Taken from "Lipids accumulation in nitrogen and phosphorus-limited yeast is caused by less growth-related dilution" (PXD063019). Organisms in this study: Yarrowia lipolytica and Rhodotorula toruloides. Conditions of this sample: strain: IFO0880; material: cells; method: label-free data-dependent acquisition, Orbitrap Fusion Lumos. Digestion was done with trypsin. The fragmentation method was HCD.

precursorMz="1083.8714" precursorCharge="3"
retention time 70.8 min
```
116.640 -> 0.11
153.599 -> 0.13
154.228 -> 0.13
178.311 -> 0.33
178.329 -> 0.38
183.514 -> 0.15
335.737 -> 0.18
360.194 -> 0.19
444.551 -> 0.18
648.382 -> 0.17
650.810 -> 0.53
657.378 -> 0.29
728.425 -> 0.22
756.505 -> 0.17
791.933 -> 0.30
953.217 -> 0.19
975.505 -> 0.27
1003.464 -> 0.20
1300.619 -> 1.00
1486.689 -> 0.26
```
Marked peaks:
360.194,y3
1003.464,y9
1300.619,y12
650.810,y12++
1486.689,y14
657.378,b13++
975.505,b19++
648.382,b13-H2O++
791.933,b16-H2O++
Assignment: RPGPTPLPPSVLTAESYGEPSLDDVNAEGQR
Posterior probability: 0.60
Next best: anything else 0.40